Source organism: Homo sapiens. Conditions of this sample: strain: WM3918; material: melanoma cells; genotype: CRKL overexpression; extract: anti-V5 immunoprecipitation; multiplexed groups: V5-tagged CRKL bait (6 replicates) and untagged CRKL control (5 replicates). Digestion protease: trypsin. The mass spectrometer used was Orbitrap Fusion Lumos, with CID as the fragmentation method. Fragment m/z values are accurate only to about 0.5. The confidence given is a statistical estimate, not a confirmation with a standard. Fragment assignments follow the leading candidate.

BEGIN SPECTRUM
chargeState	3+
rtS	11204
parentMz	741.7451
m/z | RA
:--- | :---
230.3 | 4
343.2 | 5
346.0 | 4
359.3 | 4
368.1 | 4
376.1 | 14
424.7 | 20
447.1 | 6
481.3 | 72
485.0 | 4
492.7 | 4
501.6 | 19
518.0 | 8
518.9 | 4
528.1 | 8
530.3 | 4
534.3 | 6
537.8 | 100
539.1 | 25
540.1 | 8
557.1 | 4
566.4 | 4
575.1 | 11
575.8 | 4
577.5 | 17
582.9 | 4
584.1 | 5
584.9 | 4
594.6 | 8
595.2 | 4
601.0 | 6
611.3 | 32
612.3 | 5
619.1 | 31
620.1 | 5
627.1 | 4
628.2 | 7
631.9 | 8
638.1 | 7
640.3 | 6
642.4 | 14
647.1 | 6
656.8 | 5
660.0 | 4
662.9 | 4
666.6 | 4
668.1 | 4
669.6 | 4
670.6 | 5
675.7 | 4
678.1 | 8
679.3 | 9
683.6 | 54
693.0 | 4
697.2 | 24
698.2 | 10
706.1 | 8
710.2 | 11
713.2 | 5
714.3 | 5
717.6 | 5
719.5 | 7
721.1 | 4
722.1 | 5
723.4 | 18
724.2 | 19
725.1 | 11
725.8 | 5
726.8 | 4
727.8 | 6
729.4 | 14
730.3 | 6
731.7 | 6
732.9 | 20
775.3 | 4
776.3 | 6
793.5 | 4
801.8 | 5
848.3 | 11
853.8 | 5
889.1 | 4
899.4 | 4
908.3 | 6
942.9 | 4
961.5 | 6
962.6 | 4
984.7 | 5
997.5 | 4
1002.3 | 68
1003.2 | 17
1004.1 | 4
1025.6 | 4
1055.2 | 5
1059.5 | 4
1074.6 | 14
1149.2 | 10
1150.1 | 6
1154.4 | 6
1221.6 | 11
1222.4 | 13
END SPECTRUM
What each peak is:
- 346.0: y3
- 447.1: y4
- 518.0: y5
- 647.1: y6
- 776.3: y7
- 1002.3: y9
- 501.6: y9++
- 1149.2: y10
- 575.1: y10++
- 343.2: b1
- 848.3: b6
- 424.7: b6++
- 961.5: b7
- 481.3: b7++
- 1074.6: b8
- 537.8: b8++
- 1221.6: b9
- 611.3: b9++
- 724.2: b11++
- 679.3: y12-H2O++
- 518.9: y5 iso1
- 962.6: b7 iso1
- 1003.2: y9 iso1
- 1150.1: y10 iso1
What it could be:
- [TMT6plex]-LPPTPLLLFPEEEATNGR [confident, 99%]
Modifications: a TMT 6/10/11-plex tag on the N-terminus; Elemental formula: C99[13C]4H164N23[15N]O30; Monoisotopic mass: 2222.2150 Da; Organism: Homo sapiens; Order not shown by the fragments: P2-L6, P10-E11, N16-R18